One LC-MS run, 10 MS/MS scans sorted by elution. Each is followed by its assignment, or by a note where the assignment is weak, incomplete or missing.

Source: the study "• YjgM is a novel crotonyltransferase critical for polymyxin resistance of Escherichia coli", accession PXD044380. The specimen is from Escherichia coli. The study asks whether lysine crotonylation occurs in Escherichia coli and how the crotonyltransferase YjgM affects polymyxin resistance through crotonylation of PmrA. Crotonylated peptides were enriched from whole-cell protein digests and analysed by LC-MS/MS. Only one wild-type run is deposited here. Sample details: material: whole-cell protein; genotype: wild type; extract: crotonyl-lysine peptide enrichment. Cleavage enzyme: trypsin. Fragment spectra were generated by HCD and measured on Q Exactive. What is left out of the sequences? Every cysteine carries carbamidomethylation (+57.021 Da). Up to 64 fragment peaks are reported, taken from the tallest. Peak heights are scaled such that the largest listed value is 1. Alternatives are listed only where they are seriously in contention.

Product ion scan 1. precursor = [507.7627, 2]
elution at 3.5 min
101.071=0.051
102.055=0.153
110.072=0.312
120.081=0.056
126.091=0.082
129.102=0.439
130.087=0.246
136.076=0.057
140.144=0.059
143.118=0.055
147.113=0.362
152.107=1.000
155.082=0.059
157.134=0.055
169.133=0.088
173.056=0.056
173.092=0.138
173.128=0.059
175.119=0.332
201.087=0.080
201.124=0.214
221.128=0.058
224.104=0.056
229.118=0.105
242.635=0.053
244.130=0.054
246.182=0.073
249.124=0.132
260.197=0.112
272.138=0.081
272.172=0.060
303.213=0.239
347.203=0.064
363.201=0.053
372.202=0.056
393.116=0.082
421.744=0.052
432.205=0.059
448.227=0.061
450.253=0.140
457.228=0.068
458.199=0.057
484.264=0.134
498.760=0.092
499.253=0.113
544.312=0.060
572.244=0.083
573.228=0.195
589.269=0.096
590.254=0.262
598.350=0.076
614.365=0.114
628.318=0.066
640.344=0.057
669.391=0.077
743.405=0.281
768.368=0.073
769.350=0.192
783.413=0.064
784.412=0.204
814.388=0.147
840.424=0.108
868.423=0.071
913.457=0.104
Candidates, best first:
  DGVEK[+68.0262]DKR | fair
Precursor neutral mass: 1013.511 Da
Assigned peaks:
102.055: imm(E)
173.056: b2
175.119: y1
244.130: a3
303.213: y2
363.201: y5-H2O 2+
372.202: y5 2+
421.744: y6 2+
450.253: y7 2+
498.760: precursor-H2O 2+
499.253: precursor-NH3 2+
614.365: y4
743.405: y5
840.424: b7

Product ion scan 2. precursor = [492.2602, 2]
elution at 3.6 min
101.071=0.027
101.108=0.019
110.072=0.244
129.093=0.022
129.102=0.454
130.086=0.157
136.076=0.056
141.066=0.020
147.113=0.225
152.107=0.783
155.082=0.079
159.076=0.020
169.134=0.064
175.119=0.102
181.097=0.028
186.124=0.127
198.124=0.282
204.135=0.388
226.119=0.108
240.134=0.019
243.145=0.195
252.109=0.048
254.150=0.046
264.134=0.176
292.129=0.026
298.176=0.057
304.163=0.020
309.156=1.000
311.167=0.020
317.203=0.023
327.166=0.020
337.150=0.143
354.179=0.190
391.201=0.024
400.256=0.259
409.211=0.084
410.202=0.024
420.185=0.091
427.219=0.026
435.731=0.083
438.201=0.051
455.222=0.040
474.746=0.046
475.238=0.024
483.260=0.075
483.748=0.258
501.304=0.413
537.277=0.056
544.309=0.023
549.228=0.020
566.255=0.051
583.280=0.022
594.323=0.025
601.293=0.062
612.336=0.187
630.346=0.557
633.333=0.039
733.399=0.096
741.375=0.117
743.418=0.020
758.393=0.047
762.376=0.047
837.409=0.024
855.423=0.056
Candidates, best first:
  KNEEPAAPK | tentative
Precursor neutral mass: 982.506 Da
Assigned peaks:
101.108: a1
129.102: y1-H2O
130.086: y1-NH3
147.113: y1
226.119: b2-NH3
240.134: int(PAA)
243.145: b2
298.176: y3-NH3
354.179: b3-H2O
410.202: b8-H2O 2+
483.260: precursor-H2O 2+
483.748: precursor-NH3 2+
594.323: y6-H2O
612.336: y6
741.375: y7
837.409: b8
855.423: y8

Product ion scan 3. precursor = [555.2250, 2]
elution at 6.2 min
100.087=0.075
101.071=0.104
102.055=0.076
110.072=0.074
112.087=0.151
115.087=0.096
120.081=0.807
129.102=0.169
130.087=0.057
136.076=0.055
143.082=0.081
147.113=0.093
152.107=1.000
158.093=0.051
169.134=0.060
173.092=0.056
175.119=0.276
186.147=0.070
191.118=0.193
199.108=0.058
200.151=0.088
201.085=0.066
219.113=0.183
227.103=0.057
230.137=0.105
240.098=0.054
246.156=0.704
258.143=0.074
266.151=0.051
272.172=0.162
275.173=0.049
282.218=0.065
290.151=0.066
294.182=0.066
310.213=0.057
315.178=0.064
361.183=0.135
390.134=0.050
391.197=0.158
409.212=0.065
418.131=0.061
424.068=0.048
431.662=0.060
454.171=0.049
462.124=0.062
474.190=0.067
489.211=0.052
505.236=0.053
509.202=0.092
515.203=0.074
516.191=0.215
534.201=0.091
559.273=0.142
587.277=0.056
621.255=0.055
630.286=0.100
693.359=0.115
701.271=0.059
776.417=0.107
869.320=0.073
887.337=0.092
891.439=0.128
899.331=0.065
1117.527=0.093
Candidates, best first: unidentified
Precursor neutral mass: 1108.435 Da

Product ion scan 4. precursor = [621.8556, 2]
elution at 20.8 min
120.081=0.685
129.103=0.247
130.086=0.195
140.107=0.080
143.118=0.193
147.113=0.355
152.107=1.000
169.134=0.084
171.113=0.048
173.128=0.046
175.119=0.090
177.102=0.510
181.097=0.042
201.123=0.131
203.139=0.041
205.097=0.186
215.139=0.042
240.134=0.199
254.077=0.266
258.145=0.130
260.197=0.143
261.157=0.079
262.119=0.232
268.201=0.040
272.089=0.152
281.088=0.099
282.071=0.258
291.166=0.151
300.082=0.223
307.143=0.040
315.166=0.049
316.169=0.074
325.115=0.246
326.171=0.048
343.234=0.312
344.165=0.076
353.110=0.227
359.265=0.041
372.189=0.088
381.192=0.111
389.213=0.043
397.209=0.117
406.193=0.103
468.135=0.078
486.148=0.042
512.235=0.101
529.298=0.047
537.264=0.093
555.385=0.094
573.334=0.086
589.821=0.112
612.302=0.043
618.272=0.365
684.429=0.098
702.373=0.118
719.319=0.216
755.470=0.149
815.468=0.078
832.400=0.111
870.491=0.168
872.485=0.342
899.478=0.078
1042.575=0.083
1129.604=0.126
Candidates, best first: no reliable match
Precursor neutral mass: 1241.697 Da
Seems to contain ions of: GFGFITPDDGSK (2+, m/z 620.79): y1 147.113, b2 205.097, b3 262.119, y3 291.166, y4 406.193, y6 618.272, y7 719.319, y8 832.400

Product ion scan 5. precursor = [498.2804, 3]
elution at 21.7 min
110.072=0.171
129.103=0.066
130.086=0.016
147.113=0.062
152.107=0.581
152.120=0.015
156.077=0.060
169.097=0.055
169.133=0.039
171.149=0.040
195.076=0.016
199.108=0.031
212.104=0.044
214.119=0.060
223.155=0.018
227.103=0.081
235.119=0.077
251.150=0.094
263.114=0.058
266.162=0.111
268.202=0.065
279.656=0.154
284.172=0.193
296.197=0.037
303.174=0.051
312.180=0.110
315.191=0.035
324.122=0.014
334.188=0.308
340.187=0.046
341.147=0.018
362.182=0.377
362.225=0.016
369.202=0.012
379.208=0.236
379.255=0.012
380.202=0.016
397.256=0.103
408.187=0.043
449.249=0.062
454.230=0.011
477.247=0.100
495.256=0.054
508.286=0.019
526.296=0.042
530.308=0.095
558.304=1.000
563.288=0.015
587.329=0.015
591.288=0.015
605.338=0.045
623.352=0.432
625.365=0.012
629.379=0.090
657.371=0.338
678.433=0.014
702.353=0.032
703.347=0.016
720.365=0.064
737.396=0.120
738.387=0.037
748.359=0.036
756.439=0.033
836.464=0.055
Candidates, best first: unidentified
Precursor neutral mass: 1491.819 Da

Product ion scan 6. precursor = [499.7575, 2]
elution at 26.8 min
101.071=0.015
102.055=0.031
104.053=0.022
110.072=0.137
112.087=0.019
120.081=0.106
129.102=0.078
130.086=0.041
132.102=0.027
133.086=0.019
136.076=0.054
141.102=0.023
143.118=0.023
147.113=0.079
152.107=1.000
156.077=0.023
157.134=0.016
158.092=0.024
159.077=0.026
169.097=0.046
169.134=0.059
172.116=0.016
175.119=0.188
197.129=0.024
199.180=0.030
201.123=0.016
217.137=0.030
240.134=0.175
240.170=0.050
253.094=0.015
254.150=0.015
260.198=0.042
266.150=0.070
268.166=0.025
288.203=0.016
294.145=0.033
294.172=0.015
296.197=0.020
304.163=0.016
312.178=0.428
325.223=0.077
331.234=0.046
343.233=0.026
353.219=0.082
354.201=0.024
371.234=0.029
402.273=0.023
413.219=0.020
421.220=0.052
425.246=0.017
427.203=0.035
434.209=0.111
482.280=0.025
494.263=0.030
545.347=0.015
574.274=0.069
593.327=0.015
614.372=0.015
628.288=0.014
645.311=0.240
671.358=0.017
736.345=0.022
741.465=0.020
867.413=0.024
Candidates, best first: not identified
Precursor neutral mass: 997.500 Da

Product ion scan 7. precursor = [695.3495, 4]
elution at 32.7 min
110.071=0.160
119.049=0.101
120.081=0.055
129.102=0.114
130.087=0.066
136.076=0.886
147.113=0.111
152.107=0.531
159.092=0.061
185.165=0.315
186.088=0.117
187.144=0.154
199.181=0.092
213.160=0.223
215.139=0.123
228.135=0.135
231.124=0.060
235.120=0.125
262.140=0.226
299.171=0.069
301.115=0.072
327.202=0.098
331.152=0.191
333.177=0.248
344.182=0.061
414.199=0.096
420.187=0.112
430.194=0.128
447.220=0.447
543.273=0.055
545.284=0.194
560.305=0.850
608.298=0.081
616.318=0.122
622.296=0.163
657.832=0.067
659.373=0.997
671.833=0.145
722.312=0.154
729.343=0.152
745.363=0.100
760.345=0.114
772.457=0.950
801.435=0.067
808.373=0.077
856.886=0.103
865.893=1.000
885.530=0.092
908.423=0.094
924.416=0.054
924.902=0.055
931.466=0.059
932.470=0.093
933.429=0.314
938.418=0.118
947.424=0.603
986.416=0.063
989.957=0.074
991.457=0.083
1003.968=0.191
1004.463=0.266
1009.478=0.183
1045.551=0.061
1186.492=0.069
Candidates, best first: not identified
Precursor neutral mass: 2777.369 Da

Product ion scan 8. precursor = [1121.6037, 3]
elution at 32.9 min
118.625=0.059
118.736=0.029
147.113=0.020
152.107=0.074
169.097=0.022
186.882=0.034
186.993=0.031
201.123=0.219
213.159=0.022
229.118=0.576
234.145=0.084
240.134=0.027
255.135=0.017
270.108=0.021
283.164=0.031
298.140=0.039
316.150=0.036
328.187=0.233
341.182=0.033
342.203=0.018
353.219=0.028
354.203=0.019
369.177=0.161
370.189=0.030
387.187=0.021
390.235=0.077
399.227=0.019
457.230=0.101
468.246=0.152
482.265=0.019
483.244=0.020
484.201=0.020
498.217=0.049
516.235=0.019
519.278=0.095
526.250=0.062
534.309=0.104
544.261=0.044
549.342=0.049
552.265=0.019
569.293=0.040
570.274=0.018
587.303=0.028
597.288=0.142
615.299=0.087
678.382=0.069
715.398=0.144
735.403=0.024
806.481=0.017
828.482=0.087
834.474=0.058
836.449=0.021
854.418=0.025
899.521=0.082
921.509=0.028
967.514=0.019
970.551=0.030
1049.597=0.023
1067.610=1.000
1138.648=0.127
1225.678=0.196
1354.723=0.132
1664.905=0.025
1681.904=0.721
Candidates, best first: unknown
Precursor neutral mass: 3361.789 Da

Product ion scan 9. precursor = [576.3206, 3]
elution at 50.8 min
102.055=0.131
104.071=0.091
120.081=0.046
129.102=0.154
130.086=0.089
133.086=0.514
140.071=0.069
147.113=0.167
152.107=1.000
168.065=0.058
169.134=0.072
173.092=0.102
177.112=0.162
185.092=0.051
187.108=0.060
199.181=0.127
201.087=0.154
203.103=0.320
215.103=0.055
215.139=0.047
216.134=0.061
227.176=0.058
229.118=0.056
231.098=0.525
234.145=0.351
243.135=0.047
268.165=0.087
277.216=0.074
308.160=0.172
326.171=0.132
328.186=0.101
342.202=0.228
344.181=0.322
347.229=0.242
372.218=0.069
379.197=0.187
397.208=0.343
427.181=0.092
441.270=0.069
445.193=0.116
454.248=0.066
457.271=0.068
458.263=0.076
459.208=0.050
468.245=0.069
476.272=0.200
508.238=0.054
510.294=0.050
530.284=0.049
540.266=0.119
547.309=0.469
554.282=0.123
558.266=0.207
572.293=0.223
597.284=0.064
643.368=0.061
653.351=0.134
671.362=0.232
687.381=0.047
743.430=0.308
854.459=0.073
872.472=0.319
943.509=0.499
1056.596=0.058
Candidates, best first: unknown
Precursor neutral mass: 1725.940 Da

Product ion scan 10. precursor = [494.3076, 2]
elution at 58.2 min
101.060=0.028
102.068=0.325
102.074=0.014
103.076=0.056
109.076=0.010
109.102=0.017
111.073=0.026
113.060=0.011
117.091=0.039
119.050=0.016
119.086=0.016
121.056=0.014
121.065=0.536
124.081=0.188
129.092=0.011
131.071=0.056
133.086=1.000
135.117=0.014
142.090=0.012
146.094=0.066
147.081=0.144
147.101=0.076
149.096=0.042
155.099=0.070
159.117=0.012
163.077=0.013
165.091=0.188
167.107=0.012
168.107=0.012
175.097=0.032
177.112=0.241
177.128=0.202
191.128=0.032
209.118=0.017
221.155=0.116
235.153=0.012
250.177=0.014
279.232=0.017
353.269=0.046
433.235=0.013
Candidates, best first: no peptide assigned
Precursor neutral mass: 986.601 Da